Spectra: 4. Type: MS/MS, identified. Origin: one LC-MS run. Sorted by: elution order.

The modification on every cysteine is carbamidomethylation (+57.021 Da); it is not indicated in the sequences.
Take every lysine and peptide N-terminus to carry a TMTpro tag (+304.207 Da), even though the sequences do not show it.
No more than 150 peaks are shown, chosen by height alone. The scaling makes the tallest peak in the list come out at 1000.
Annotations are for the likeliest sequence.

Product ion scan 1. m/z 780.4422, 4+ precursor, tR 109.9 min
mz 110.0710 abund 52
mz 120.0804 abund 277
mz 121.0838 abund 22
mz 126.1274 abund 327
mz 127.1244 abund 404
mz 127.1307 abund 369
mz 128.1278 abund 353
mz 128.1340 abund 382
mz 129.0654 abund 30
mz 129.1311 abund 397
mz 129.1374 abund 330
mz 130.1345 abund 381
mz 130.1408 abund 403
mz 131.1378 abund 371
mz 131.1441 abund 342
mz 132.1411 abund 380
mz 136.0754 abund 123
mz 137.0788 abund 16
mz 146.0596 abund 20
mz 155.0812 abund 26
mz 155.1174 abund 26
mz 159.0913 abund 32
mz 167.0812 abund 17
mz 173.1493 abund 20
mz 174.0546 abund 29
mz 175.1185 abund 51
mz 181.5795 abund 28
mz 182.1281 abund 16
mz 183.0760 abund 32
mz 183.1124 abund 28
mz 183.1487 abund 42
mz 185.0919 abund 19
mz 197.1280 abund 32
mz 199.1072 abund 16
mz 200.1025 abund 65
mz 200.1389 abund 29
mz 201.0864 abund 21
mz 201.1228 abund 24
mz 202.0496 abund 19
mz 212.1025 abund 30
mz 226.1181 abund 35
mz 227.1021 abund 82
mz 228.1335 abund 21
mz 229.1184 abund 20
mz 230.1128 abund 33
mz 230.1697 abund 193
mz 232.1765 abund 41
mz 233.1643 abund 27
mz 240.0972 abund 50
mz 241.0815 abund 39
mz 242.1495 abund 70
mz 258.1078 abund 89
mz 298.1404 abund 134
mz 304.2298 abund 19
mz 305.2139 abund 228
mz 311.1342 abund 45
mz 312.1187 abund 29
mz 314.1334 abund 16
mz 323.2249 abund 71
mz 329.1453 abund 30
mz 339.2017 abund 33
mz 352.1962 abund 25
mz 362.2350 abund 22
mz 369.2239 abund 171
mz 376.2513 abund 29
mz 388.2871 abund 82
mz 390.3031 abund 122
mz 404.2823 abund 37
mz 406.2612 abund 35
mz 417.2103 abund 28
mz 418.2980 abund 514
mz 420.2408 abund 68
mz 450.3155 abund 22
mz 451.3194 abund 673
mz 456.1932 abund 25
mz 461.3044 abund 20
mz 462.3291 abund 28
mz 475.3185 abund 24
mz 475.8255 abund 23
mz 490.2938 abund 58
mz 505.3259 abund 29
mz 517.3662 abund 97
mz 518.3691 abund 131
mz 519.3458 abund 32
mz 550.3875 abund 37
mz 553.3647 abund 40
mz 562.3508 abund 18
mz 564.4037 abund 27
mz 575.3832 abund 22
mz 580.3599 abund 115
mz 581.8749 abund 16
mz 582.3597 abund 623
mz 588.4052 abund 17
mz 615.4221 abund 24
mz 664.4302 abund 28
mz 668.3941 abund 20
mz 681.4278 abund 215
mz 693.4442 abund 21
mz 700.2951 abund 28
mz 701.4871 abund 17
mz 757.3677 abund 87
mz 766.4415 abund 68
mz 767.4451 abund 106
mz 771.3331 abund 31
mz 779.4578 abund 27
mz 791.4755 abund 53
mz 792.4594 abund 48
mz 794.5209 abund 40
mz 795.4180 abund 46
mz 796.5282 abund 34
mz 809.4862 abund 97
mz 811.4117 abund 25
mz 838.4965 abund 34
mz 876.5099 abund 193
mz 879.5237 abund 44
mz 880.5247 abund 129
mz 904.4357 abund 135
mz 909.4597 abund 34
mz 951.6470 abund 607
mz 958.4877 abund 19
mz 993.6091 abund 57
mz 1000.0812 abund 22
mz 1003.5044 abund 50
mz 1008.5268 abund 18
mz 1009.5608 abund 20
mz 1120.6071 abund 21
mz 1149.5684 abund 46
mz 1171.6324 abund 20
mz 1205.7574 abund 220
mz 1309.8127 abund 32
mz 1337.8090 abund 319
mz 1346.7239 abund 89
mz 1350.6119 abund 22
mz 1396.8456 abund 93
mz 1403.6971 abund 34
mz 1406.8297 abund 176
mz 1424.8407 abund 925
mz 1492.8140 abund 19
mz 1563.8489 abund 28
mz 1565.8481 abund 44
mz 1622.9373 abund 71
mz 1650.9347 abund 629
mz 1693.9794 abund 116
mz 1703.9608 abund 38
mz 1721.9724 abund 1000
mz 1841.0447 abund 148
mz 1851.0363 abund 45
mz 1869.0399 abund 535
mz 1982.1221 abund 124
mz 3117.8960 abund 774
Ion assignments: 451.3194 is y1 +K | 582.3597 is y2 +M | 681.4278 is y3 +V | 809.4862 is y4 +Q | 880.5247 is y5 +A | 1009.5608 is y6 +E | 406.2612 is b1 +T | 519.3458 is b2 +L | 951.6470 is b3 +K | 553.3647 is b5²⁺ +PG | 1337.8090 is b7 +TM | 1424.8407 is b8 +S | 1650.9347 is b10 +PE | 1721.9724 is b11 +A | 1869.0399 is b12 +F | 1982.1221 is b13 +L | 791.4755 is y4-H2O | 792.4594 is y4-NH3 | 1120.6071 is y7-NH3 | 1406.8297 is b8-H2O | 1703.9608 is b11-H2O | 1851.0363 is b12-H2O | 1309.8127 is a7 | 1396.8456 is a8 | 1622.9373 is a10 | 1693.9794 is a11 | 1841.0447 is a12 | 155.0812 is PG internal | 167.0812 is SP-H2O internal | 183.0760 is EA-H2O internal | 185.0919 is SP internal | 199.1072 is PE-CO internal | 200.1025 is AQ internal | 200.1389 is QV-CO internal | 201.0864 is EA internal | 227.1021 is PE internal | 228.1335 is QV internal | 230.1128 is QE-CO internal | 240.0972 is QE-H2O internal | 242.1495 is LQ internal | 258.1078 is QE internal | 298.1404 is PEA internal | 311.1342 is QEA-H2O internal | 314.1334 is SPE internal | 329.1453 is QEA internal | 120.0804 is imm(F) | 305.2139 is whole tag | 126.1274 is tag reporter | 127.1244 is tag reporter | 127.1307 is tag reporter | 128.1278 is tag reporter | 128.1340 is tag reporter | 129.1311 is tag reporter | 129.1374 is tag reporter | 130.1345 is tag reporter | 130.1408 is tag reporter | 131.1378 is tag reporter | 131.1441 is tag reporter | 132.1411 is tag reporter | 121.0838 is imm(F) M+1
Putative peptide: TLKPGTMSPEAFLQEAQVMK (high, 99%)
Theoretical neutral mass: 3117.7388 Da
Bonds covered: 16 of 19
Order not fixed by the main ion series: P4-G5, T6-M7, P9-E10

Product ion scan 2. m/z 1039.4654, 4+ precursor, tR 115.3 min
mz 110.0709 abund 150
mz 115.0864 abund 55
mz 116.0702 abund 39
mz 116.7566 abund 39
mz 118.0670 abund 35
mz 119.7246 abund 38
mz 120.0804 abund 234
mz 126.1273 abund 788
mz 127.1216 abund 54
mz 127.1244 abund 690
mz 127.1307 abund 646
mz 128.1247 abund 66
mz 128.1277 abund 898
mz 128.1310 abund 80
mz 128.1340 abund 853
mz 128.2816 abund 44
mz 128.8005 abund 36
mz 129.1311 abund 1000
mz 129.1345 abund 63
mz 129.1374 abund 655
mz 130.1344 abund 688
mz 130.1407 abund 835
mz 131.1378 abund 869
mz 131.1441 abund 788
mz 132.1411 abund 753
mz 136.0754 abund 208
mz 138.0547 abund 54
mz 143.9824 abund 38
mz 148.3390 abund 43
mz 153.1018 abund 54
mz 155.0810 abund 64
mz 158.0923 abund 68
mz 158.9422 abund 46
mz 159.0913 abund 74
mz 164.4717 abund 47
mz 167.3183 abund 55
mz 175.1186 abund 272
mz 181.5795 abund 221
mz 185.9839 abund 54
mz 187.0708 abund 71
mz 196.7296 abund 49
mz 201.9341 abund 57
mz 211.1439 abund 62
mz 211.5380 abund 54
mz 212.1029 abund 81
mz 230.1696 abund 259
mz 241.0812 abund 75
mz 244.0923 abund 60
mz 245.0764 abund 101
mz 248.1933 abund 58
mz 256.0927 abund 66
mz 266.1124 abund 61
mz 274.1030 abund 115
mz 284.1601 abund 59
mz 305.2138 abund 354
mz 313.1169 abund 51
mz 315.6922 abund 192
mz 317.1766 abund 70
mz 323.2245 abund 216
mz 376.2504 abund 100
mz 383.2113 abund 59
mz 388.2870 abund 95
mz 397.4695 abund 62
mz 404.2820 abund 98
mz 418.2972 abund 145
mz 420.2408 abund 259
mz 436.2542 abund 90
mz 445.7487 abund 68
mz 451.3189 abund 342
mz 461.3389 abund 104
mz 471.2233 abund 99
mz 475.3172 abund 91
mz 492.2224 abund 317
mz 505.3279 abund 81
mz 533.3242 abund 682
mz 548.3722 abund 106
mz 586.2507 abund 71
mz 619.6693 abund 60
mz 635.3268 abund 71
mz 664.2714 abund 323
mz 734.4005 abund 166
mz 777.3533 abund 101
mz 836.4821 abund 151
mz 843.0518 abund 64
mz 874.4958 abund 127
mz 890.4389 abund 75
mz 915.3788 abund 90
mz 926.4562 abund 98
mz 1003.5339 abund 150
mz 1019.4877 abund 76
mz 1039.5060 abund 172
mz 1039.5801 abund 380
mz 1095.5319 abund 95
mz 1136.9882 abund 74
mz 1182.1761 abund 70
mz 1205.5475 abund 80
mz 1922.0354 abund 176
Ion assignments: 175.1186 is y1 +R | 492.2224 is y4 +GME | 664.2714 is y6 +GD | 777.3533 is y7 +I | 890.4389 is y8 +L | 1019.4877 is y9 +E | 1205.5475 is y11 +GE | 420.2408 is b1 +D | 533.3242 is b2 +L | 874.4958 is b5 +PPF | 1003.5339 is b6 +E | 158.0923 is y1-NH3 | 505.3279 is a2 | 256.0927 is SEG-H2O internal | 274.1030 is SEG internal | 471.2233 is PPFE internal | 586.2507 is PPFED internal | 120.0804 is imm(F) | 305.2138 is whole tag | 126.1273 is tag reporter | 127.1216 is tag reporter | 127.1244 is tag reporter | 127.1307 is tag reporter | 128.1247 is tag reporter | 128.1277 is tag reporter | 128.1310 is tag reporter | 128.1340 is tag reporter | 129.1311 is tag reporter | 129.1345 is tag reporter | 129.1374 is tag reporter | 130.1344 is tag reporter | 130.1407 is tag reporter | 131.1378 is tag reporter | 131.1441 is tag reporter | 132.1411 is tag reporter
Putative peptide: DLPPFEDESEGLLGTEGPMEEEEDGEELIGDGMER (fairly high, 90%)
Theoretical neutral mass: 4153.8316 Da
Bonds covered: 11 of 34
Order not fixed by the main ion series: P3-F5, D7-D24, G25-E26, G30-D31, G32-E34

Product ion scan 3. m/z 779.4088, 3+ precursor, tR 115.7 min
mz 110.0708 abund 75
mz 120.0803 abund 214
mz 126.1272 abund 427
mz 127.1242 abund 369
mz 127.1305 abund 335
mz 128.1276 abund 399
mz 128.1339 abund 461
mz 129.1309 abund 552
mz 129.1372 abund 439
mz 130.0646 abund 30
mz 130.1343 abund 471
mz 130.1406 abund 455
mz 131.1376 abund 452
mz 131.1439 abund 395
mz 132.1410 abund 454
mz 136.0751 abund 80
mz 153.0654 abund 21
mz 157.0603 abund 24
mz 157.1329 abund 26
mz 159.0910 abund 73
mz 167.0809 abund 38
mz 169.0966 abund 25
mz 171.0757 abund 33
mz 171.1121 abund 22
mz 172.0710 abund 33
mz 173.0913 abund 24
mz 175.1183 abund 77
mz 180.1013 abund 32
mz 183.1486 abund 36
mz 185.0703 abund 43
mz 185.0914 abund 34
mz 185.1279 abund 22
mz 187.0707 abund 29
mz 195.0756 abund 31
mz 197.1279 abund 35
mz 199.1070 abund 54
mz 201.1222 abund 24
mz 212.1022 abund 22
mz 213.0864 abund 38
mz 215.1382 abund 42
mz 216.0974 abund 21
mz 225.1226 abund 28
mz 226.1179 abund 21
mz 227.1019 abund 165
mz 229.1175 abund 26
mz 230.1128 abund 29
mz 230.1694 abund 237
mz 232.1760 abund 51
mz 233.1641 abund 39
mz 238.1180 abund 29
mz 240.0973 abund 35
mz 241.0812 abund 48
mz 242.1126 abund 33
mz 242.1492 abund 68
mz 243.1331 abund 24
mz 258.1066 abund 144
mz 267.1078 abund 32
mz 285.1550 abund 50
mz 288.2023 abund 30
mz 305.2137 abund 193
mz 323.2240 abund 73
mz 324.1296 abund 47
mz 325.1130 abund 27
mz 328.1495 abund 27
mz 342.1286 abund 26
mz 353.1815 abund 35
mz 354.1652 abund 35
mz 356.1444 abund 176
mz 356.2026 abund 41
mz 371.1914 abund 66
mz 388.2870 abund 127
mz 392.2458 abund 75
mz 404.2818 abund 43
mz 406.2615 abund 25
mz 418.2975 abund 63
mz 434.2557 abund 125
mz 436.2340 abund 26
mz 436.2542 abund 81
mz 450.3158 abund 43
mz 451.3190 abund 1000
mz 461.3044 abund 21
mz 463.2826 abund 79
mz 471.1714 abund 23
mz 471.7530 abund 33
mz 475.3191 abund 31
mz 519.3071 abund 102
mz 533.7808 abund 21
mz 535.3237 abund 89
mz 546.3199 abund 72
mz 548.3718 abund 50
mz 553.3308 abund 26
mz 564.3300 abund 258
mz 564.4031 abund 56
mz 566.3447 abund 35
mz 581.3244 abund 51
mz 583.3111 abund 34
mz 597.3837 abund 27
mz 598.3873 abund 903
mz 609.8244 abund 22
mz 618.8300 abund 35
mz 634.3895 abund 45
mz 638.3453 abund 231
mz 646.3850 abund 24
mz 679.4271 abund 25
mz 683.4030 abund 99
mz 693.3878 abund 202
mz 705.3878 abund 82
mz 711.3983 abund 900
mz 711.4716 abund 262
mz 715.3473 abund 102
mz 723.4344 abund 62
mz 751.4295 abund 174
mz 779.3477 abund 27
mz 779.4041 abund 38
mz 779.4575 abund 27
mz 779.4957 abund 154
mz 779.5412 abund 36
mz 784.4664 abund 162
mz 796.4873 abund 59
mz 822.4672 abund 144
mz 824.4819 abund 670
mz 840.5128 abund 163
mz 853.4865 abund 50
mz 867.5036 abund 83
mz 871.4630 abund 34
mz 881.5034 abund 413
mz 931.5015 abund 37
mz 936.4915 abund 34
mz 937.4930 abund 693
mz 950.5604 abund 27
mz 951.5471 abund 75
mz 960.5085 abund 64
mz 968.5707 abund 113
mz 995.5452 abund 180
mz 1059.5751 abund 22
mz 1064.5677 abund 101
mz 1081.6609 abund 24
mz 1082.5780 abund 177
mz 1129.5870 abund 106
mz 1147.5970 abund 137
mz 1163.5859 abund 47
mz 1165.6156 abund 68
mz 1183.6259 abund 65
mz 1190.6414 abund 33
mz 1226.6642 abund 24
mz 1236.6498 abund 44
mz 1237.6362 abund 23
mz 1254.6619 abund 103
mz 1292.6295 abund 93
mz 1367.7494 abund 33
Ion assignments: 451.3190 is y1 +K | 598.3873 is y2 +F | 784.4664 is y3 +W | 931.5015 is y4 +M[Oxidation] | 434.2557 is b1 +E | 581.3244 is b2 +F | 638.3453 is b3 +G | 751.4295 is b4 +I | 822.4672 is b5 +A | 937.4930 is b6 +D | 1163.5859 is b8 +PE | 1292.6295 is b9 +E | 867.5036 is y4-CH4SO | 406.2615 is a1 | 553.3308 is a2 | 723.4344 is a4 | 779.4041 is parent³⁺ | 242.1492 is GIA internal | 342.1286 is DPE internal | 356.1444 is PEE internal | 471.1714 is DPEE internal | 120.0803 is imm(F) | 159.0910 is imm(W) | 305.2137 is whole tag | 126.1272 is tag reporter | 127.1242 is tag reporter | 127.1305 is tag reporter | 128.1276 is tag reporter | 128.1339 is tag reporter | 129.1309 is tag reporter | 129.1372 is tag reporter | 130.1343 is tag reporter | 130.1406 is tag reporter | 131.1376 is tag reporter | 131.1439 is tag reporter | 132.1410 is tag reporter
Putative peptide: EFGIADPEEIM[Oxidation]WFK (high, 99%)
Theoretical neutral mass: 2335.2056 Da
Bonds covered: 12 of 13
Order not fixed by the main ion series: P7-E8

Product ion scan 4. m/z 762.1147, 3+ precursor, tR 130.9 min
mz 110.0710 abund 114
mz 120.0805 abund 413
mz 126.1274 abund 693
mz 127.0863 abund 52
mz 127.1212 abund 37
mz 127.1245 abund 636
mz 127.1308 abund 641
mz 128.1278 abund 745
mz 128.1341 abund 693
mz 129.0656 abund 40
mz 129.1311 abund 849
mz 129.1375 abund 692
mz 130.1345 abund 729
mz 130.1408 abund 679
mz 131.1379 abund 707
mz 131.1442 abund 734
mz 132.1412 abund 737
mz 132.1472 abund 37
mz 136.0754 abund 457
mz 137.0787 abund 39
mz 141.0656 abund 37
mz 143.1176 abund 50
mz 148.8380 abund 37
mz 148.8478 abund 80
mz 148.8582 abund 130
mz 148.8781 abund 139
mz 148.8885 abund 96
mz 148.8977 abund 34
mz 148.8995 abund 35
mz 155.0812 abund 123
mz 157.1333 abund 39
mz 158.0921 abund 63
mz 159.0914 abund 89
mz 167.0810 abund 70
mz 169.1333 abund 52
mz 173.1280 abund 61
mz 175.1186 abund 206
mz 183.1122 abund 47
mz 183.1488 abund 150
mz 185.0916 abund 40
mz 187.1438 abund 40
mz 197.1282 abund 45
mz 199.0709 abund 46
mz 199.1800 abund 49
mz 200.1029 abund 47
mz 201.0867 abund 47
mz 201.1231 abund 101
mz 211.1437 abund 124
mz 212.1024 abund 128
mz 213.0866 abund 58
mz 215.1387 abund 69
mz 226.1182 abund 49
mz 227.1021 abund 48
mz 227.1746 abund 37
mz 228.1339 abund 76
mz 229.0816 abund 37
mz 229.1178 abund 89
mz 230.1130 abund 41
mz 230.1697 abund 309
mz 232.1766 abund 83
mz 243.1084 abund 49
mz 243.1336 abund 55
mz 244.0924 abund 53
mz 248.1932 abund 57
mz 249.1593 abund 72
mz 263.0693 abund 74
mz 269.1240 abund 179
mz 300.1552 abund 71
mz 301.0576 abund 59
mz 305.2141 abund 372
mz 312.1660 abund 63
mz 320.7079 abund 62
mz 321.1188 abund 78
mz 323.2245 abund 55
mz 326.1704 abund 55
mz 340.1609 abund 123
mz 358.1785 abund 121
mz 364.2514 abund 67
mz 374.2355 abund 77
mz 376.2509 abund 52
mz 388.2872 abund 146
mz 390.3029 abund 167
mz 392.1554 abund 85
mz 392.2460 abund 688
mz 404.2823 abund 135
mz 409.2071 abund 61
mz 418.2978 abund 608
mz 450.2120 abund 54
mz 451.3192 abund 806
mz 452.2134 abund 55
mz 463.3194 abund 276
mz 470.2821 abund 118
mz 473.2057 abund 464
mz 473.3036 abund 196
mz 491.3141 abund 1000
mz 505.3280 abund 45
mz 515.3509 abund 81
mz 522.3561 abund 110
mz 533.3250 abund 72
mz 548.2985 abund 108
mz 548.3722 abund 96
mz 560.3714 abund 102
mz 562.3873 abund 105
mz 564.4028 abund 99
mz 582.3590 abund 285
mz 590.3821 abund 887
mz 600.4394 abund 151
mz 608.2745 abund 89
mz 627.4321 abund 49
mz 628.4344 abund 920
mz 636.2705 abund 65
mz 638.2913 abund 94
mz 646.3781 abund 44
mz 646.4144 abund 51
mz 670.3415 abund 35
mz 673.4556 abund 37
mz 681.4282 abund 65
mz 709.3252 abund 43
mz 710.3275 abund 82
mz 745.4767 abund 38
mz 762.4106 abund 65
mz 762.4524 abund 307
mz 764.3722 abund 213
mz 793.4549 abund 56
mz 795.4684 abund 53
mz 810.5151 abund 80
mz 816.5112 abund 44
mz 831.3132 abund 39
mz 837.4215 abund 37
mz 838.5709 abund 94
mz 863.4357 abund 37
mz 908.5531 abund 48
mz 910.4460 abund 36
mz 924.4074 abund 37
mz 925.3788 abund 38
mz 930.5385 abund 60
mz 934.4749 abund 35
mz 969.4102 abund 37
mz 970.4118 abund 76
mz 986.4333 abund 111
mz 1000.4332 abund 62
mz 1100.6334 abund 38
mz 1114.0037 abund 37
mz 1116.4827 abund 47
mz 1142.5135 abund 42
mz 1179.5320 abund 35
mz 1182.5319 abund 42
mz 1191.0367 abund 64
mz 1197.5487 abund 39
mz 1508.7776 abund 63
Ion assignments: 451.3192 is y1 +K | 582.3590 is y2 +M | 681.4282 is y3 +V | 795.4684 is y4 +N | 908.5531 is y5 +L | 418.2978 is b1 +I | 515.3509 is b2 +P | 628.4344 is b3 +I | 838.5709 is b5 +PL | 1100.6334 is b7 +M[Oxidation]D | 390.3029 is a1 | 600.4394 is a3 | 358.1785 is PLM[Oxidation] internal | 473.2057 is PLM[Oxidation]D internal | 636.2705 is PLM[Oxidation]DY internal | 136.0754 is imm(Y) | 305.2141 is whole tag | 126.1274 is tag reporter | 127.1212 is tag reporter | 127.1245 is tag reporter | 127.1308 is tag reporter | 128.1278 is tag reporter | 128.1341 is tag reporter | 129.1311 is tag reporter | 129.1375 is tag reporter | 130.1345 is tag reporter | 130.1408 is tag reporter | 131.1379 is tag reporter | 131.1442 is tag reporter | 132.1412 is tag reporter | 132.1472 is tag reporter | 137.0787 is imm(Y) M+1
Putative peptide: IPIPLM[Oxidation]DYILNVMK (high, 99%)
Theoretical neutral mass: 2283.3232 Da
Bonds covered: 10 of 13
Order not fixed by the main ion series: P4-L5, M6-D7, Y8-I9

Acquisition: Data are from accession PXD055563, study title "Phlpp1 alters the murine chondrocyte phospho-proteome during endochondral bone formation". Sampled organism(s): Mus musculus. Recorded for this sample: material: chondrocytes; extract: total protein (unenriched); fraction: 03. Enzymatic digestion was performed using trypsin. What were the spectra measured on? Orbitrap Fusion Lumos.